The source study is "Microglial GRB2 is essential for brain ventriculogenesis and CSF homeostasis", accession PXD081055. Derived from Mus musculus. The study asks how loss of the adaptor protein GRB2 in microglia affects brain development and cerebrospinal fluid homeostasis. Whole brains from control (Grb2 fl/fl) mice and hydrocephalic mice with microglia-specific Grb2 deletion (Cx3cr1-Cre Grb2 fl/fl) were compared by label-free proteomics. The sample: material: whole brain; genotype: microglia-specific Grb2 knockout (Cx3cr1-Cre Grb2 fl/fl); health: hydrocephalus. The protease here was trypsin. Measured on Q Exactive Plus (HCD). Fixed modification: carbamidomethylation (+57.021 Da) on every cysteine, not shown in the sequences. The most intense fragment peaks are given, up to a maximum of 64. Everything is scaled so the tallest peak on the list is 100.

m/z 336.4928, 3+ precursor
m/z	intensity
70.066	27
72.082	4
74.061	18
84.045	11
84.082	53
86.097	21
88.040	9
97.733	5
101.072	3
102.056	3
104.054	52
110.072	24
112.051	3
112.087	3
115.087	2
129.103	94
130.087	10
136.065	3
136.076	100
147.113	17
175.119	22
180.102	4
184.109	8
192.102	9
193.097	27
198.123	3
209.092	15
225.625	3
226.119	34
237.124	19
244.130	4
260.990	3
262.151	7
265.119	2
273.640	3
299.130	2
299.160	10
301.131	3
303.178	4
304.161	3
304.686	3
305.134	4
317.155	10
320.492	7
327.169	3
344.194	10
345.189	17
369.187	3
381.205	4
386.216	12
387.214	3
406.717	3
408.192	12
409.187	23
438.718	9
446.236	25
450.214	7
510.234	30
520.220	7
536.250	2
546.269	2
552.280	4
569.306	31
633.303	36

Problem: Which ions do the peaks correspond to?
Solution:
m/z 147.113: y1 +K
m/z 74.061: y1^2
m/z 408.192: y3 +NM[Oxidation]
m/z 536.250: y4 +Q
m/z 633.303: y5 +P
m/z 317.155: y5^2
m/z 381.205: y6^2 +K
m/z 438.718: y7^2 +D
m/z 129.103: y1-H2O
m/z 130.087: y1-NH3
m/z 344.194: y3-CH4SO
m/z 569.306: y5-CH4SO
m/z 406.717: y7-CH4SO^2
m/z 70.066: Imm-P
m/z 84.045: Imm-Q-NH3
m/z 84.082: Imm-K-NH3
m/z 88.040: Imm-D
m/z 101.072: Imm-Q
m/z 104.054: Imm-M

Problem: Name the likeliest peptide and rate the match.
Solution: MDKPQNM[Oxidation]K
Certainty: 0.99
Next best: none found